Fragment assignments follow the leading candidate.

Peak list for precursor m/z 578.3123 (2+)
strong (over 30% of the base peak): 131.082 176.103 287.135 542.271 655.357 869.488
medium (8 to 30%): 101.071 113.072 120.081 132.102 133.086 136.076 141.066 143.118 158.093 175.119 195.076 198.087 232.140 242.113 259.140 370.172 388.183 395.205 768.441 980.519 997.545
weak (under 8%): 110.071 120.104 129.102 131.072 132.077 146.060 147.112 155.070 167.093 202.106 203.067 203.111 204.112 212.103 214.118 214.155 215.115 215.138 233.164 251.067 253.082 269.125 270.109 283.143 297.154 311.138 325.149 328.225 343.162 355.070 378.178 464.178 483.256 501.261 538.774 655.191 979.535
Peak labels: y1 at 175.119; y2 at 232.140; y3 at 395.205; y4 at 542.271; y5 at 655.357; y6 at 768.441; y7 at 869.488; y8 at 997.545; b2 at 287.135; b3 at 388.183; y1-17 at 158.093; y2-17 at 215.115; y3-17 at 378.178; y8-18 at 979.535; y8-17 at 980.519; b2-18 at 269.125; b2-17 at 270.109; b3-18 at 370.172; b4-18 at 483.256; a1 at 131.082; a2 at 259.140; int(TI) at 215.138; int(FY-28) at 283.143; int(FY) at 311.138; int(TIL) at 328.225; imm. Q at 101.071; imm. F at 120.081; imm. Y at 136.076
Best match: (cam)-TQTILFYGR, probability 0.90
Modified residues: carbamidomethylation on the N-terminus
Monoisotopic mass: 1154.6084 Da
Error: +1.4 ppm
Protein match: Serpin B12 (SERPINB12, Q96P63)
Protein positions: 393-401
Measured neutral mass: 1154.610 Da
Order not shown by the fragments: none

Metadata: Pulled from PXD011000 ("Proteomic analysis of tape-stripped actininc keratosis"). The sample was prepared from Homo sapiens. Tape-stripped stratum corneum; RapiGest extraction with sonication and heating, TCEP reduction, iodoacetamide alkylation, trypsin digestion, Oasis HLB desalting; label-free LC-MS/MS on Q Exactive. Experimental condition: material: skin stratum corneum (tape strip); clinical group: actinic keratosis lesion. Proteolysis was carried out with trypsin. The spectra come from Q Exactive, and fragmentation was by HCD.